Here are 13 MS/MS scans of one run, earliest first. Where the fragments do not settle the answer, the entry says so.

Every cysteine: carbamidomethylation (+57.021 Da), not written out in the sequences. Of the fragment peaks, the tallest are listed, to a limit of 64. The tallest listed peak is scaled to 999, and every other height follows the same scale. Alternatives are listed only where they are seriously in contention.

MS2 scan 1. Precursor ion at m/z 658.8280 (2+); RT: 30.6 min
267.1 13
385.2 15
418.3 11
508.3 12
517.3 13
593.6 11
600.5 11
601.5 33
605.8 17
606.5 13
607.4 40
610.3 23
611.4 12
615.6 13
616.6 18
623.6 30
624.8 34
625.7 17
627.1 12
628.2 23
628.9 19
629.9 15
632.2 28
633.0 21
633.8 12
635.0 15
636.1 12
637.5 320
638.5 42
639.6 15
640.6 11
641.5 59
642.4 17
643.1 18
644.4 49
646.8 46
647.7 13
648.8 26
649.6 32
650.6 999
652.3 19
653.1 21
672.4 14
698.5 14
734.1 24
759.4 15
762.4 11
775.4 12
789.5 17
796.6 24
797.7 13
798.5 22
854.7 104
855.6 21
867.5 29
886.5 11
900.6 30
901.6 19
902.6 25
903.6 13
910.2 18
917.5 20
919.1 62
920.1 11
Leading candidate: no reliable match

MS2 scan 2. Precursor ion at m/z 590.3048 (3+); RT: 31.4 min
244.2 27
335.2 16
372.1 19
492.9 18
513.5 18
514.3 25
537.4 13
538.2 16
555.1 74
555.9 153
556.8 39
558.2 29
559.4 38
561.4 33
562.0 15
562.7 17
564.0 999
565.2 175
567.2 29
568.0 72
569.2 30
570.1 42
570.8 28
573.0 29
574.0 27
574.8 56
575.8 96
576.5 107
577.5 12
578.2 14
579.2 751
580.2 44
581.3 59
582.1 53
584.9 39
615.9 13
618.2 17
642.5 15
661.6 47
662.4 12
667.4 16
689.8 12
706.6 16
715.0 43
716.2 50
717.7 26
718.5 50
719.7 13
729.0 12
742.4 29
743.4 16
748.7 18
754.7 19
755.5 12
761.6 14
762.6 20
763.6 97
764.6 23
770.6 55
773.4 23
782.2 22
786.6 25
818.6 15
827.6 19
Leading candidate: [Carbamyl]-YQLSIHKNPNASEPK
Chance of being right: 40%
Also possible: none in contention
Annotation:
244.2 27 y2
335.2 16 ?
372.1 19 ?
492.9 18 ?
513.5 18 ?
514.3 25 ?
537.4 13 ?
538.2 16 ?
555.1 74 ?
555.9 153 ?
556.8 39 ?
558.2 29 ?
559.4 38 ?
561.4 33 y10^2
562.0 15 ?
562.7 17 ?
564.0 999 ?
565.2 175 ?
567.2 29 ?
568.0 72 ?
569.2 30 ?
570.1 42 ?
570.8 28 ?
573.0 29 ?
574.0 27 ?
574.8 56 ?
575.8 96 ?
576.5 107 ?
577.5 12 ?
578.2 14 ?
579.2 751 ?
580.2 44 ?
581.3 59 ?
582.1 53 ?
584.9 39 ?
615.9 13 ?
618.2 17 ?
642.5 15 ?
661.6 47 ?
662.4 12 ?
667.4 16 ?
689.8 12 ?
706.6 16 ?
715.0 43 ?
716.2 50 ?
717.7 26 ?
718.5 50 ?
719.7 13 ?
729.0 12 ?
742.4 29 y7
743.4 16 y7 isotope
748.7 18 ?
754.7 19 ?
755.5 12 ?
761.6 14 ?
762.6 20 ?
763.6 97 b13^2
764.6 23 ?
770.6 55 ?
773.4 23 ?
782.2 22 y14^2
786.6 25 ?
818.6 15 ?
827.6 19 ?

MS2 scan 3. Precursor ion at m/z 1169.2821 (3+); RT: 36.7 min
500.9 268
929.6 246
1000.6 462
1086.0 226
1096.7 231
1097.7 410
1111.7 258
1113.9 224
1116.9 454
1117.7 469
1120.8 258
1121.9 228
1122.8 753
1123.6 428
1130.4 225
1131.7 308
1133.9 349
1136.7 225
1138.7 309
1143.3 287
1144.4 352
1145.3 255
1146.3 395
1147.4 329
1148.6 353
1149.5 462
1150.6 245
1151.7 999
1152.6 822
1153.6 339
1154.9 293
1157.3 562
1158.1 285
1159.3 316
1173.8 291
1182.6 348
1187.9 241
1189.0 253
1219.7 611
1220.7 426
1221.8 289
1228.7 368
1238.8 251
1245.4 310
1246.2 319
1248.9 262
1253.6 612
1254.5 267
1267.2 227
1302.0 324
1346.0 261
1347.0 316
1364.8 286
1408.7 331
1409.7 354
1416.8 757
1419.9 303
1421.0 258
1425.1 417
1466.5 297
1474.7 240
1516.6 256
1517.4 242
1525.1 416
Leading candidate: SQQLTVSAAQKPRPSSGNLLQ[Deamidated]SPEPSYGPARPR
Chance of being right: 30%
Also possible: SQQLTVSAAQ[Deamidated]KPRPSSGNLLQSPEPSYGPARPR 15%; SQQLTVSAAQKPRPSSGN[Deamidated]LLQSPEPSYGPARPR 15%; SQQLTVSAAQKPRPSSGNLLQSPEPSYGPARPR as its M+1 isotope 5%
Annotation (first sequence):
500.9 268 y9^2
929.6 246 ?
1000.6 462 y9
1086.0 226 ?
1096.7 231 ?
1097.7 410 ?
1111.7 258 y10-H2O or b32^3
1113.9 224 ?
1116.9 454 ?
1117.7 469 ?
1120.8 258 ?
1121.9 228 ?
1122.8 753 ?
1123.6 428 ?
1130.4 225 ?
1131.7 308 ?
1133.9 349 y21^2
1136.7 225 ?
1138.7 309 ?
1143.3 287 ?
1144.4 352 ?
1145.3 255 ?
1146.3 395 ?
1147.4 329 ?
1148.6 353 ?
1149.5 462 ?
1150.6 245 ?
1151.7 999 ?
1152.6 822 ?
1153.6 339 ?
1154.9 293 ?
1157.3 562 ?
1158.1 285 ?
1159.3 316 ?
1173.8 291 y22-H2O^2
1182.6 348 y22^2
1187.9 241 ?
1189.0 253 b23^2
1219.7 611 ?
1220.7 426 ?
1221.8 289 ?
1228.7 368 ?
1238.8 251 ?
1245.4 310 ?
1246.2 319 ?
1248.9 262 ?
1253.6 612 b24^2
1254.5 267 ?
1267.2 227 ?
1302.0 324 ?
1346.0 261 b26^2 or y25^2
1347.0 316 ?
1364.8 286 ?
1408.7 331 ?
1409.7 354 ?
1416.8 757 ?
1419.9 303 ?
1421.0 258 ?
1425.1 417 y27^2
1466.5 297 ?
1474.7 240 y28^2 or b14-H2O
1516.6 256 ?
1517.4 242 ?
1525.1 416 y29^2

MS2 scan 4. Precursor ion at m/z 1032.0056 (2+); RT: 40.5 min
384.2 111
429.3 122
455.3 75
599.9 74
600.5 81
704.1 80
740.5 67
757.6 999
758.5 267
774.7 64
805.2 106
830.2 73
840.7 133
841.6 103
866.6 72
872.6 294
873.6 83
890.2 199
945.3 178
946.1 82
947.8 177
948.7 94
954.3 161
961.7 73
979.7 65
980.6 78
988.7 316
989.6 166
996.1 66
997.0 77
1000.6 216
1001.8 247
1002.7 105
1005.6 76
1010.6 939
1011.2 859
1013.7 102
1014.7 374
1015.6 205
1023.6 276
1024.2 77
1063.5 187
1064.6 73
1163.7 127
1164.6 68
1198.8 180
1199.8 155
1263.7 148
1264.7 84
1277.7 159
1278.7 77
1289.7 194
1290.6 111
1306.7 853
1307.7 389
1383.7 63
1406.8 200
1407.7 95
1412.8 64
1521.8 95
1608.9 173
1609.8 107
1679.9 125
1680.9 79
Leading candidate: [Carbamyl]-LQVASDENYKDPTNLQGK
Chance of being right: 85%
Also possible: none in contention
Annotation:
384.2 111 b3
429.3 122 ?
455.3 75 b4
599.9 74 ?
600.5 81 ?
704.1 80 y12^2
740.5 67 y7-NH3
757.6 999 y7
758.5 267 y7 isotope
774.7 64 ?
805.2 106 y14^2
830.2 73 ?
840.7 133 y15^2
841.6 103 ?
866.6 72 b15^2
872.6 294 y8
873.6 83 y8 isotope
890.2 199 y16^2
945.3 178 ?
946.1 82 ?
947.8 177 ?
948.7 94 ?
954.3 161 y17^2
961.7 73 ?
979.7 65 ?
980.6 78 ?
988.7 316 ?
989.6 166 ?
996.1 66 ?
997.0 77 ?
1000.6 216 y9
1001.8 247 ?
1002.7 105 ?
1005.6 76 ?
1010.6 939 ?
1011.2 859 ?
1013.7 102 ?
1014.7 374 ?
1015.6 205 ?
1023.6 276 ?
1024.2 77 ?
1063.5 187 b9
1064.6 73 b9 isotope
1163.7 127 y10
1164.6 68 y10 isotope
1198.8 180 ?
1199.8 155 ?
1263.7 148 ?
1264.7 84 ?
1277.7 159 y11
1278.7 77 ?
1289.7 194 b11-NH3
1290.6 111 b11-NH3 isotope
1306.7 853 b11
1307.7 389 b11 isotope
1383.7 63 ?
1406.8 200 y12
1407.7 95 y12 isotope
1412.8 64 ?
1521.8 95 y13
1608.9 173 y14
1609.8 107 y14 isotope
1679.9 125 y15
1680.9 79 y15 isotope

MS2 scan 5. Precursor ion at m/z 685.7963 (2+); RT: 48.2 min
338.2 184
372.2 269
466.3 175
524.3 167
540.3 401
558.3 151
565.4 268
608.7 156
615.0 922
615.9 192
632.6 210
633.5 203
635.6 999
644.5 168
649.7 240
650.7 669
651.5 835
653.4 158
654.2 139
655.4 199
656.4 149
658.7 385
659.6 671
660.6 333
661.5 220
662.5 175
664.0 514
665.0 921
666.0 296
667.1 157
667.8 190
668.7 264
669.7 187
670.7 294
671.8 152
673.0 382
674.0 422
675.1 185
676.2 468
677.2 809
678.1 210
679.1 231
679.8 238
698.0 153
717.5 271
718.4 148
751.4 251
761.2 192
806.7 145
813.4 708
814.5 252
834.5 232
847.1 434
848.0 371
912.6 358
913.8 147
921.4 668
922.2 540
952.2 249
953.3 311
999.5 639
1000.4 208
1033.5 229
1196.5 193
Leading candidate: [Carbamyl]-GGDVSVCEWYR
Chance of being right: 85%
Also possible: none in contention
Annotation:
338.2 184 y2
372.2 269 b4
466.3 175 ?
524.3 167 y3
540.3 401 b6-H2O
558.3 151 b6
565.4 268 ?
608.7 156 ?
615.0 922 ?
615.9 192 ?
632.6 210 ?
633.5 203 ?
635.6 999 ?
644.5 168 ?
649.7 240 ?
650.7 669 ?
651.5 835 ?
653.4 158 y4
654.2 139 ?
655.4 199 ?
656.4 149 ?
658.7 385 ?
659.6 671 ?
660.6 333 ?
661.5 220 ?
662.5 175 ?
664.0 514 ?
665.0 921 ?
666.0 296 ?
667.1 157 ?
667.8 190 ?
668.7 264 ?
669.7 187 ?
670.7 294 ?
671.8 152 ?
673.0 382 ?
674.0 422 ?
675.1 185 ?
676.2 468 ?
677.2 809 prec-H2O^2
678.1 210 ?
679.1 231 ?
679.8 238 ?
698.0 153 ?
717.5 271 ?
718.4 148 ?
751.4 251 ?
761.2 192 ?
806.7 145 ?
813.4 708 y5
814.5 252 y5 isotope
834.5 232 ?
847.1 434 ?
848.0 371 ?
912.6 358 y6
913.8 147 y6 isotope
921.4 668 ?
922.2 540 ?
952.2 249 ?
953.3 311 ?
999.5 639 y7
1000.4 208 y7 isotope
1033.5 229 b9
1196.5 193 b10

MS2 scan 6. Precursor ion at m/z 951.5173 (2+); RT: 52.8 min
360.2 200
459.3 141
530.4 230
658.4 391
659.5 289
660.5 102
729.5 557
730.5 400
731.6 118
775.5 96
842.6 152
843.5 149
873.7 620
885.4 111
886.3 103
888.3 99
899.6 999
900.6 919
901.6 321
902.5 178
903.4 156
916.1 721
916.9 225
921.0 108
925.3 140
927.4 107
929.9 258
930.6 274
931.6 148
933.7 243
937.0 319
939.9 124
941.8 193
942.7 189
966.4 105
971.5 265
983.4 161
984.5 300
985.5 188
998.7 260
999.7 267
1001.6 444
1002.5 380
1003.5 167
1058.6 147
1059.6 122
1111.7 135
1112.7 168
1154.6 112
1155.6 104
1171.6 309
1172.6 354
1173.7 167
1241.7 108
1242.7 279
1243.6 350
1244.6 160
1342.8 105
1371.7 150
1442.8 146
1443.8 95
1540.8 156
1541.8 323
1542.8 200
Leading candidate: not identified

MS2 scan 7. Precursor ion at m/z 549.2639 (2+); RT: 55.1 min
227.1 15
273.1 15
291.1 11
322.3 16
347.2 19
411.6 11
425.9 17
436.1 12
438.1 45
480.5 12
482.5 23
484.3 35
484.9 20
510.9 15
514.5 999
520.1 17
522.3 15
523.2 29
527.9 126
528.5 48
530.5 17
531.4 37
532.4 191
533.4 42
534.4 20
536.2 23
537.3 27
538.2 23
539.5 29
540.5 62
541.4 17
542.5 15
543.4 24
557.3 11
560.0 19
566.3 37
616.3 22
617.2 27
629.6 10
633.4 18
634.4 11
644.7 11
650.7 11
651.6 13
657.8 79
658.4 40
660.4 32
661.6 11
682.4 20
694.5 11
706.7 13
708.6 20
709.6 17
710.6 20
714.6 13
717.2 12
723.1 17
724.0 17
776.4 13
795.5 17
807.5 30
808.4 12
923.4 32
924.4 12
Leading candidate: [Carbamyl]-SCFQPLFR
Chance of being right: 40%
Also possible: none in contention
Annotation:
227.1 15 ?
273.1 15 ?
291.1 11 ?
322.3 16 ?
347.2 19 ?
411.6 11 ?
425.9 17 ?
436.1 12 ?
438.1 45 b3
480.5 12 ?
482.5 23 ?
484.3 35 y7^2
484.9 20 ?
510.9 15 ?
514.5 999 ?
520.1 17 ?
522.3 15 ?
523.2 29 ?
527.9 126 ?
528.5 48 ?
530.5 17 ?
531.4 37 ?
532.4 191 y4
533.4 42 y4 isotope
534.4 20 ?
536.2 23 ?
537.3 27 ?
538.2 23 ?
539.5 29 ?
540.5 62 ?
541.4 17 ?
542.5 15 ?
543.4 24 ?
557.3 11 ?
560.0 19 ?
566.3 37 b4
616.3 22 ?
617.2 27 ?
629.6 10 ?
633.4 18 ?
634.4 11 ?
644.7 11 ?
650.7 11 ?
651.6 13 ?
657.8 79 ?
658.4 40 ?
660.4 32 y5
661.6 11 y5 isotope
682.4 20 ?
694.5 11 ?
706.7 13 ?
708.6 20 ?
709.6 17 ?
710.6 20 ?
714.6 13 ?
717.2 12 ?
723.1 17 ?
724.0 17 ?
776.4 13 ?
795.5 17 ?
807.5 30 y6
808.4 12 y6 isotope
923.4 32 b7
924.4 12 b7 isotope

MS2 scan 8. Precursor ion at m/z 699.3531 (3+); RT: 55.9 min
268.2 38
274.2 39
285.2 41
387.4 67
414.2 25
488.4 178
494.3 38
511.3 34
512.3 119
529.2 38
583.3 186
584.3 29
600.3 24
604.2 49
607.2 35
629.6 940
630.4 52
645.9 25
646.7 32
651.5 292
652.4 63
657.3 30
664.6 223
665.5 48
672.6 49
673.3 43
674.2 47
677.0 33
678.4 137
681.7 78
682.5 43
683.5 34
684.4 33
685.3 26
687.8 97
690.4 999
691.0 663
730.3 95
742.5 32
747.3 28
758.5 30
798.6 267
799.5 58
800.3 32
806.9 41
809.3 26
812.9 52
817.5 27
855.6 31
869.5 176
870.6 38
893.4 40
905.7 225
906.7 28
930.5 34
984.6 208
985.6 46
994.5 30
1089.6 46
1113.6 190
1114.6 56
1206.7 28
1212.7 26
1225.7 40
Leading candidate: no reliable match

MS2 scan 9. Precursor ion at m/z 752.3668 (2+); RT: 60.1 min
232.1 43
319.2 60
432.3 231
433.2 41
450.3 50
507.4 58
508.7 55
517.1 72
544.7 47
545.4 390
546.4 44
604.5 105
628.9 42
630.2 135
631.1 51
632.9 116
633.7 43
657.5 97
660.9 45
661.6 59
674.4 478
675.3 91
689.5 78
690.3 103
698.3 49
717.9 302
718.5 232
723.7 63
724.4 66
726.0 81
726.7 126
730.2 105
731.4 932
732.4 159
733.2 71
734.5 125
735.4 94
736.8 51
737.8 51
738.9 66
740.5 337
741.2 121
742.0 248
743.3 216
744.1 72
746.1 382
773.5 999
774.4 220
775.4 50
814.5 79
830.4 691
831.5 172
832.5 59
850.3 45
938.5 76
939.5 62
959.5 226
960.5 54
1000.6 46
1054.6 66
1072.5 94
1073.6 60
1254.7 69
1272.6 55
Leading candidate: [Carbamyl]-FQILEGPPESMGR
Chance of being right: 90%
Also possible: none in contention
Annotation:
232.1 43 y2
319.2 60 b2
432.3 231 b3
433.2 41 ?
450.3 50 y4
507.4 58 ?
508.7 55 ?
517.1 72 ?
544.7 47 ?
545.4 390 b4
546.4 44 b4 isotope
604.5 105 ?
628.9 42 ?
630.2 135 ?
631.1 51 ?
632.9 116 ?
633.7 43 ?
657.5 97 y12^2 or b5-NH3
660.9 45 ?
661.6 59 ?
674.4 478 b5
675.3 91 b5 isotope
689.5 78 ?
690.3 103 ?
698.3 49 ?
717.9 302 ?
718.5 232 ?
723.7 63 ?
724.4 66 ?
726.0 81 ?
726.7 126 ?
730.2 105 ?
731.4 932 b6
732.4 159 b6 isotope
733.2 71 ?
734.5 125 ?
735.4 94 ?
736.8 51 ?
737.8 51 ?
738.9 66 ?
740.5 337 ?
741.2 121 ?
742.0 248 ?
743.3 216 prec-H2O^2
744.1 72 ?
746.1 382 ?
773.5 999 y7
774.4 220 y7 isotope
775.4 50 ?
814.5 79 ?
830.4 691 y8
831.5 172 y8 isotope
832.5 59 ?
850.3 45 ?
938.5 76 ?
939.5 62 ?
959.5 226 y9
960.5 54 y9 isotope
1000.6 46 ?
1054.6 66 ?
1072.5 94 y10
1073.6 60 y10 isotope
1254.7 69 b11-H2O
1272.6 55 b11

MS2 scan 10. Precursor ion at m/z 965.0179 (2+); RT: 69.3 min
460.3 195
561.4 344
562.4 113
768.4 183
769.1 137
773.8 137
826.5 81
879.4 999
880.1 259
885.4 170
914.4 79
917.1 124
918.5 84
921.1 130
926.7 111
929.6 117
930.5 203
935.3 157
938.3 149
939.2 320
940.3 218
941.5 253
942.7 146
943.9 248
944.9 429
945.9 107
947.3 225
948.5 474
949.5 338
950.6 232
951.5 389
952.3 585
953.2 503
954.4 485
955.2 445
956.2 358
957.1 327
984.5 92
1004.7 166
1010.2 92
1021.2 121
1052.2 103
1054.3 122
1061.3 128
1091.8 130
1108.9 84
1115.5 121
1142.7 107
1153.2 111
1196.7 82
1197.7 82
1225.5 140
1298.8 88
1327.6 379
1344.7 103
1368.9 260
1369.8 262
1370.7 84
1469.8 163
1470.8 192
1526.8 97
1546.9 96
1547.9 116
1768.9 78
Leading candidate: no peptide assigned

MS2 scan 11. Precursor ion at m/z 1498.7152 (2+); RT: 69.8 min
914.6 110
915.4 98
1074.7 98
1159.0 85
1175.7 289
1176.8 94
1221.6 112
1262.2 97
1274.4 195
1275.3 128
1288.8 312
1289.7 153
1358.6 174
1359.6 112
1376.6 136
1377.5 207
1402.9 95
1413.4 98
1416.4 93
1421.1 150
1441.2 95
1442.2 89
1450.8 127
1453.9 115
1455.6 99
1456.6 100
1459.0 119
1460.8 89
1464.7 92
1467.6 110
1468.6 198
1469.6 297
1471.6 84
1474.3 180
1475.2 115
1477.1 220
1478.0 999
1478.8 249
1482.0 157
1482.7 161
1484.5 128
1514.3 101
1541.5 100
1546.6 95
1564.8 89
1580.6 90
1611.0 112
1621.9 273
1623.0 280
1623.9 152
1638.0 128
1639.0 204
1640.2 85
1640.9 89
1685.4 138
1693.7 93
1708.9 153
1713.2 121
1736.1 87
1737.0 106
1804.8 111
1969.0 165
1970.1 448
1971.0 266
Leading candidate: [Carbamyl]-NYEFMWNPHLGYILTCPSNLGTGLR
Chance of being right: 30%
Also possible: none in contention
Annotation:
914.6 110 y9
915.4 98 ?
1074.7 98 y10
1159.0 85 ?
1175.7 289 y11
1176.8 94 y11 isotope
1221.6 112 ?
1262.2 97 ?
1274.4 195 y22^2
1275.3 128 ?
1288.8 312 y12
1289.7 153 y12 isotope
1358.6 174 b10-NH3
1359.6 112 b10-NH3 isotope
1376.6 136 ?
1377.5 207 ?
1402.9 95 ?
1413.4 98 ?
1416.4 93 ?
1421.1 150 ?
1441.2 95 ?
1442.2 89 ?
1450.8 127 ?
1453.9 115 ?
1455.6 99 ?
1456.6 100 ?
1459.0 119 ?
1460.8 89 ?
1464.7 92 ?
1467.6 110 ?
1468.6 198 ?
1469.6 297 ?
1471.6 84 ?
1474.3 180 ?
1475.2 115 ?
1477.1 220 ?
1478.0 999 ?
1478.8 249 ?
1482.0 157 ?
1482.7 161 ?
1484.5 128 ?
1514.3 101 ?
1541.5 100 ?
1546.6 95 ?
1564.8 89 y14
1580.6 90 ?
1611.0 112 ?
1621.9 273 y15
1623.0 280 y15 isotope
1623.9 152 ?
1638.0 128 ?
1639.0 204 ?
1640.2 85 ?
1640.9 89 ?
1685.4 138 ?
1693.7 93 ?
1708.9 153 b13
1713.2 121 ?
1736.1 87 ?
1737.0 106 ?
1804.8 111 ?
1969.0 165 y18
1970.1 448 ?
1971.0 266 ?

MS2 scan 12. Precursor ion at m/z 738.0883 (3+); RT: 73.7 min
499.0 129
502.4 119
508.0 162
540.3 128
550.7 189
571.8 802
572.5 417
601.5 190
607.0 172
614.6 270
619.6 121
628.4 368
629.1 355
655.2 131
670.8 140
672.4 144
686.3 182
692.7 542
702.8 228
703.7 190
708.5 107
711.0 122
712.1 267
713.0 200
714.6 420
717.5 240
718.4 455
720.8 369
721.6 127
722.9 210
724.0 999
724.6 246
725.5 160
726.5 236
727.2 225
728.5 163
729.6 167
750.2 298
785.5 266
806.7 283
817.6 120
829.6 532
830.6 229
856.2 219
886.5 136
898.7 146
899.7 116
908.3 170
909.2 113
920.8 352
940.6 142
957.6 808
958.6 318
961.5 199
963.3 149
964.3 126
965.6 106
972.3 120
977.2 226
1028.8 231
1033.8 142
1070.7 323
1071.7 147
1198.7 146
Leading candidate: [Carbamyl]-LLQHHITQQLQDIVEILK
Chance of being right: 80%
Also possible: none in contention
Annotation:
499.0 129 ?
502.4 119 y4
508.0 162 b8^2
540.3 128 ?
550.7 189 ?
571.8 802 b9^2
572.5 417 ?
601.5 190 y5
607.0 172 ?
614.6 270 ?
619.6 121 ?
628.4 368 b10^2
629.1 355 ?
655.2 131 ?
670.8 140 ?
672.4 144 b5
686.3 182 ?
692.7 542 b11^2
702.8 228 ?
703.7 190 ?
708.5 107 ?
711.0 122 ?
712.1 267 ?
713.0 200 ?
714.6 420 y6 or y12^2
717.5 240 ?
718.4 455 ?
720.8 369 ?
721.6 127 ?
722.9 210 ?
724.0 999 ?
724.6 246 ?
725.5 160 ?
726.5 236 ?
727.2 225 ?
728.5 163 ?
729.6 167 ?
750.2 298 b12^2
785.5 266 b6
806.7 283 b13^2
817.6 120 ?
829.6 532 y7
830.6 229 y7 isotope
856.2 219 b14^2
886.5 136 b7
898.7 146 ?
899.7 116 ?
908.3 170 y15^2
909.2 113 ?
920.8 352 b15^2
940.6 142 y8-NH3
957.6 808 y8
958.6 318 y8 isotope
961.5 199 ?
963.3 149 ?
964.3 126 ?
965.6 106 ?
972.3 120 y16^2
977.2 226 b16^2
1028.8 231 y17^2
1033.8 142 b17^2
1070.7 323 y9
1071.7 147 y9 isotope
1198.7 146 y10

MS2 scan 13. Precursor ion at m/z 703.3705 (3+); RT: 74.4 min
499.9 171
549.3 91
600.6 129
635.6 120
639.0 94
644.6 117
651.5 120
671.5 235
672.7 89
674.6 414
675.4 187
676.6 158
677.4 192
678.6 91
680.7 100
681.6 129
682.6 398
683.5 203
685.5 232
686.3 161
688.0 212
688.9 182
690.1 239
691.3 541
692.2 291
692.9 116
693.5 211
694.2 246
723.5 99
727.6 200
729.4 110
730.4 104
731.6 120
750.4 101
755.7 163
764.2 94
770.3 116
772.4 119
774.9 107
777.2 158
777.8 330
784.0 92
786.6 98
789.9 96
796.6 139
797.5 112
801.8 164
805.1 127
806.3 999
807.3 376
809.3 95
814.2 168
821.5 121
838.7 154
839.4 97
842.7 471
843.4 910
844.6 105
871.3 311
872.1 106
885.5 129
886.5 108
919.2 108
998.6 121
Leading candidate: [Carbamyl]-RPFGISALIVGFDFDGTPR
Chance of being right: 35%
Also possible: none in contention
Annotation:
499.9 171 b9^2
549.3 91 b10^2
600.6 129 ?
635.6 120 ?
639.0 94 ?
644.6 117 ?
651.5 120 b12^2
671.5 235 ?
672.7 89 ?
674.6 414 ?
675.4 187 ?
676.6 158 ?
677.4 192 ?
678.6 91 ?
680.7 100 ?
681.6 129 ?
682.6 398 ?
683.5 203 ?
685.5 232 ?
686.3 161 ?
688.0 212 ?
688.9 182 ?
690.1 239 ?
691.3 541 ?
692.2 291 ?
692.9 116 ?
693.5 211 ?
694.2 246 ?
723.5 99 ?
727.6 200 ?
729.4 110 ?
730.4 104 ?
731.6 120 ?
750.4 101 ?
755.7 163 ?
764.2 94 ?
770.3 116 ?
772.4 119 b7
774.9 107 ?
777.2 158 ?
777.8 330 ?
784.0 92 ?
786.6 98 ?
789.9 96 ?
796.6 139 ?
797.5 112 ?
801.8 164 ?
805.1 127 ?
806.3 999 ?
807.3 376 ?
809.3 95 ?
814.2 168 ?
821.5 121 ?
838.7 154 ?
839.4 97 ?
842.7 471 ?
843.4 910 ?
844.6 105 ?
871.3 311 ?
872.1 106 ?
885.5 129 b8
886.5 108 ?
919.2 108 b17^2
998.6 121 b9

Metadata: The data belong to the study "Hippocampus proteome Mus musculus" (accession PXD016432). Organism of origin: Mus musculus. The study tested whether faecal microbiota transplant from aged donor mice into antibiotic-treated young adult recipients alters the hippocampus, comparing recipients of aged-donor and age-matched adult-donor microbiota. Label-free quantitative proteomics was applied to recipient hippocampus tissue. The digestion used trypsin. The peptide ions were fragmented by CID; the mass spectrometer was Orbitrap Fusion ETD. Fragment tolerance: 0.5 m/z.